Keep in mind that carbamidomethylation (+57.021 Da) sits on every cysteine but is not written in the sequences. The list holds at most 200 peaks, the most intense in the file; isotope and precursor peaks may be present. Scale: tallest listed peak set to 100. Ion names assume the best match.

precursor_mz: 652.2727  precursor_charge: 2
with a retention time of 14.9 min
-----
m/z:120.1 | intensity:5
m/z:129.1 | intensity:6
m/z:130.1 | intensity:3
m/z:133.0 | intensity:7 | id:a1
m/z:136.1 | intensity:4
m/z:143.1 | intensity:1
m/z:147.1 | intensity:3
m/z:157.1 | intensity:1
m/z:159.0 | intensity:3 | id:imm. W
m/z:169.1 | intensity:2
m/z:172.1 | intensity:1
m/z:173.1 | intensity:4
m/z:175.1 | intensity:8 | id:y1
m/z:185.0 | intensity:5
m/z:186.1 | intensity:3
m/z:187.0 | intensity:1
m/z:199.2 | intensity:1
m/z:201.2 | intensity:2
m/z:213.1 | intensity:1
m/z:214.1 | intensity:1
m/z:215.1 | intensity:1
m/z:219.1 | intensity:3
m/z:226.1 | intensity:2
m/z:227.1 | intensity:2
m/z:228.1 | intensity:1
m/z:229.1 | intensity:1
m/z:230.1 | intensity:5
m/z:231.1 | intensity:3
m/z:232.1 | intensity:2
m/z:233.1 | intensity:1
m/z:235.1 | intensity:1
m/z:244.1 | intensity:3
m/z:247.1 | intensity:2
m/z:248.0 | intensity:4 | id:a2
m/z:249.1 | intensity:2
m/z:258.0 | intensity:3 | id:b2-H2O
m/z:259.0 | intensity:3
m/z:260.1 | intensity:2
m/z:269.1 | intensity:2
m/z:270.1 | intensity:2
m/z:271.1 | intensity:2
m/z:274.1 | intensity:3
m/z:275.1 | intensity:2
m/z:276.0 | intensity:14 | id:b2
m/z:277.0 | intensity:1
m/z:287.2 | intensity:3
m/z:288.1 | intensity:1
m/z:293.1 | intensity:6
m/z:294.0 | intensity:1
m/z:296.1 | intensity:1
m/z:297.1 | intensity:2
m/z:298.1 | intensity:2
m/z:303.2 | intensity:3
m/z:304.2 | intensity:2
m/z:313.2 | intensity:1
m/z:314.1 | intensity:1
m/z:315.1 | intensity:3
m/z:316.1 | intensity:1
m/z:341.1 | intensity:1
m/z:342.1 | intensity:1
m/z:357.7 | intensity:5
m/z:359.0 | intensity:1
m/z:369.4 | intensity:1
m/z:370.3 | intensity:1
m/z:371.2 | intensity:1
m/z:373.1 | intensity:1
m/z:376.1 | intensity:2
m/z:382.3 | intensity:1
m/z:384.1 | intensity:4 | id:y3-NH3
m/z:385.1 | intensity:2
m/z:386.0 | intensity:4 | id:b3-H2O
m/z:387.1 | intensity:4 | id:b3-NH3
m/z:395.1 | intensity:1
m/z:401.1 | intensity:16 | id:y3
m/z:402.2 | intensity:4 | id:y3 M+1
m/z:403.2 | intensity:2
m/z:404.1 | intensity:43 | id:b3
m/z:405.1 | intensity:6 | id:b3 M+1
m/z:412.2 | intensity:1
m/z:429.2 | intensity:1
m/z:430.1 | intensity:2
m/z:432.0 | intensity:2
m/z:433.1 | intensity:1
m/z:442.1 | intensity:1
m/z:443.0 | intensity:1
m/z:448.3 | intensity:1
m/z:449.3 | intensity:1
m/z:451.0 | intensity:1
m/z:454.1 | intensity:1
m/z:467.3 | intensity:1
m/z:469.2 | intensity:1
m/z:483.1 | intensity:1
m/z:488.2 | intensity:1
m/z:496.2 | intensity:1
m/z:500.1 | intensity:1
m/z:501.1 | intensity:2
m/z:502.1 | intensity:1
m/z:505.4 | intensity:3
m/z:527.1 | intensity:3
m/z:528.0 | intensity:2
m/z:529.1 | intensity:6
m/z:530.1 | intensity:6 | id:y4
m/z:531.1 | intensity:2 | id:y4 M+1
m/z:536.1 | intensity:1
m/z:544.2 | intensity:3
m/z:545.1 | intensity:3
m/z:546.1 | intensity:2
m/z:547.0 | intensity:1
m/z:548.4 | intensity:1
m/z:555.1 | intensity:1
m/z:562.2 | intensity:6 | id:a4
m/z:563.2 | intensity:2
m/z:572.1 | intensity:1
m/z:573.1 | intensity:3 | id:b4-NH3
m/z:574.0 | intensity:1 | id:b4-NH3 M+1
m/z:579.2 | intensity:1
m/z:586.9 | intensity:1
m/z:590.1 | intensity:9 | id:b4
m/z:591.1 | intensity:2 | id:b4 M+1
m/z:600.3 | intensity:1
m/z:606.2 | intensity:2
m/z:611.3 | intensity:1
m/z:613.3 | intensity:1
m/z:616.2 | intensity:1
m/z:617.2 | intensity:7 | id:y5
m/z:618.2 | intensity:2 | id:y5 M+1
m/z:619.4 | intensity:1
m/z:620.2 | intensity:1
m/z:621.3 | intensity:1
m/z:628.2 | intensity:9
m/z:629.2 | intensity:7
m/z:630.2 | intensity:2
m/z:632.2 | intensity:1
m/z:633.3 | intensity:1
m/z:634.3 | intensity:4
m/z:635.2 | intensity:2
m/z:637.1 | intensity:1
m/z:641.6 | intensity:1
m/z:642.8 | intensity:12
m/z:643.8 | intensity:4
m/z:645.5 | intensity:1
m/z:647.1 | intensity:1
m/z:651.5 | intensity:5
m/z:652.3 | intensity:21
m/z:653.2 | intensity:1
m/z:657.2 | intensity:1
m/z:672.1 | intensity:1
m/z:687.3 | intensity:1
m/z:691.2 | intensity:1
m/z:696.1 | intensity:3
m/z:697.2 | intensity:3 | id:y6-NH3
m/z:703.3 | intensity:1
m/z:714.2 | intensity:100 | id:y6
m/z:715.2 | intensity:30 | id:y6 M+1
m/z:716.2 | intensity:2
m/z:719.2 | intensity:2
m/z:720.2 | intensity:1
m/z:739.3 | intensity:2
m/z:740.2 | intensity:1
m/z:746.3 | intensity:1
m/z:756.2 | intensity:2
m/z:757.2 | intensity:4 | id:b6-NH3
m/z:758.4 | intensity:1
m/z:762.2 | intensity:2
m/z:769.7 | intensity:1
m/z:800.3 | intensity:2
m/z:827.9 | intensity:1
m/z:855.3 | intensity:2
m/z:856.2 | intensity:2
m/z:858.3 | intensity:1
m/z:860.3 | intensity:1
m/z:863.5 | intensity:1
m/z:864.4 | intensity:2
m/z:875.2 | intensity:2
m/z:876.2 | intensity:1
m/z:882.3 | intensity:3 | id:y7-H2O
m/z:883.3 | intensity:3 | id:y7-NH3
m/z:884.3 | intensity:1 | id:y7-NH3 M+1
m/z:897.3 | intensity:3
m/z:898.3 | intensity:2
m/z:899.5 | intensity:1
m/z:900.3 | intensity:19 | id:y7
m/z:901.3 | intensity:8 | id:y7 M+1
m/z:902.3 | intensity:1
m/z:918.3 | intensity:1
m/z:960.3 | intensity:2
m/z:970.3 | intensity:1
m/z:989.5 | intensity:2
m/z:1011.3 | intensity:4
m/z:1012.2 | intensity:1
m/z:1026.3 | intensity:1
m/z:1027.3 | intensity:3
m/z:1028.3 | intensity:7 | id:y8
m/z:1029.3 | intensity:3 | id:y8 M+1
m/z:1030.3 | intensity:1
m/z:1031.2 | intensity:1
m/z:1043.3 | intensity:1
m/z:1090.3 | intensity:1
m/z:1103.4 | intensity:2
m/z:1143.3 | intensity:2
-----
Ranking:
1) CDQWPSEPER (prob. 99%)
PTMs: only the fixed ones
Theoretical neutral mass: 1302.5299 Da
Precursor mass error: +0.7 ppm
Explained intensity: 49%
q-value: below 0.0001
Protein: Integrator complex subunit 1 (IntS1, Q9W1C5)
Residues whose order the peaks leave open: C1-D2, P8-E9

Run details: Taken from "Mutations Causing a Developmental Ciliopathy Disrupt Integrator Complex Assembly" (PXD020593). Species in the dataset: Drosophila melanogaster and Homo sapiens. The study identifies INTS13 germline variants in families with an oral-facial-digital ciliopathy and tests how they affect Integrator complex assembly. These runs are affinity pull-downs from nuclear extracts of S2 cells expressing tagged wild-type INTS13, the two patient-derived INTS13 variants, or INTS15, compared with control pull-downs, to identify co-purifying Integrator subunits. Conditions of this sample: strain: S2. Digestion enzyme: trypsin. The measurements were made on Orbitrap Fusion. Fragment m/z values are accurate only to about 0.5.